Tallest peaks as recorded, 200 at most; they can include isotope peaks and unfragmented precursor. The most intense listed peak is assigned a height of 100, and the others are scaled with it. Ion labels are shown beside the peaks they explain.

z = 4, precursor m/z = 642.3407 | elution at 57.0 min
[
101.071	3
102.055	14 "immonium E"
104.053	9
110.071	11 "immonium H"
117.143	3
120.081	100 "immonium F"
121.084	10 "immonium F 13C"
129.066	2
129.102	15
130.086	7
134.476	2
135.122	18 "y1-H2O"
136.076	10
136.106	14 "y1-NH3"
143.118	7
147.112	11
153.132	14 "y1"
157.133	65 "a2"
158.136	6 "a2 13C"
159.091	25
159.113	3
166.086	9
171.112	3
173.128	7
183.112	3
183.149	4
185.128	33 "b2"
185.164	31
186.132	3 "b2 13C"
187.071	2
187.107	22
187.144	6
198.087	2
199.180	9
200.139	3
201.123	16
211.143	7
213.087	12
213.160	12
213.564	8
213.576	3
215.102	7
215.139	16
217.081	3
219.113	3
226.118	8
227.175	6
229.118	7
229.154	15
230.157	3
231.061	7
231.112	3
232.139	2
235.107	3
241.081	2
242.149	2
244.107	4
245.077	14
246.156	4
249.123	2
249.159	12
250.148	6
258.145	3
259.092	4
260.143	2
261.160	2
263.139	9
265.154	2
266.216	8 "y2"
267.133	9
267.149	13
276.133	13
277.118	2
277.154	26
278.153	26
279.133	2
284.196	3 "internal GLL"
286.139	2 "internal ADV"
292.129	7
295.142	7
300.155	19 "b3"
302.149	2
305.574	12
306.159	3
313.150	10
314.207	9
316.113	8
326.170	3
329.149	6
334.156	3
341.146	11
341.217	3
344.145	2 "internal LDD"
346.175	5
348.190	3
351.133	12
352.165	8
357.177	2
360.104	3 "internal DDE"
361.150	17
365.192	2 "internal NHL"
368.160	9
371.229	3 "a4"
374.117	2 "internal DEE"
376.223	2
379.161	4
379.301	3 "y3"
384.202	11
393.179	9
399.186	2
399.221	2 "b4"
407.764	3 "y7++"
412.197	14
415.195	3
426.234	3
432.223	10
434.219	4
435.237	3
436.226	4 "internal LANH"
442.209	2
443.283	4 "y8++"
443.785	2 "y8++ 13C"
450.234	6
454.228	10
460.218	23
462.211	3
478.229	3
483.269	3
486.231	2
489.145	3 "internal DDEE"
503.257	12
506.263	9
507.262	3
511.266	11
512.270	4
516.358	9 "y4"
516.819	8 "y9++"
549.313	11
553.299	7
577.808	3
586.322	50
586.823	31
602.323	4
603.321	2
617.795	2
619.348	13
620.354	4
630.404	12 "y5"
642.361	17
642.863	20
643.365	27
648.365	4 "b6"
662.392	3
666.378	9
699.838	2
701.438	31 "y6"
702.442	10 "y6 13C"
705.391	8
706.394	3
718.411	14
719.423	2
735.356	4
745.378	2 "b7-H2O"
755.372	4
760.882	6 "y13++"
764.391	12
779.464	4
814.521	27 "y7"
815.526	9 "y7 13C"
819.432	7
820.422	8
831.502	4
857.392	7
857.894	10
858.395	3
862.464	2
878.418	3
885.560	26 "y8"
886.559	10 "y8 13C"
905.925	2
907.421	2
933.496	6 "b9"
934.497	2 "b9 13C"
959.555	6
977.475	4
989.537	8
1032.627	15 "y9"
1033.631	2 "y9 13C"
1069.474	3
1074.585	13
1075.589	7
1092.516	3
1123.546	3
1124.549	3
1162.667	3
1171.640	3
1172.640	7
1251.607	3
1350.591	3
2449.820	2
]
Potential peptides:
#1 LADVDK[+6.0201]DGLLDDEEFALANHLIK[+6.0201] - 99%
Calculated mass: 2565.3365 Da
Error: -1.1 ppm
Explained intensity: 31%
Cleavages seen: 15 of 22
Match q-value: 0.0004
Neutral mass: 2565.334 Da
Order not shown by the fragments: L1-A2, D5-K6, D7-L9, D11-E14

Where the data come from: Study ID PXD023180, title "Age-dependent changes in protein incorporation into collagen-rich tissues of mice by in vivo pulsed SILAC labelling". The sample was obtained from Mus musculus. Proteins were digested with trypsin. MS/MS fragmentation: HCD.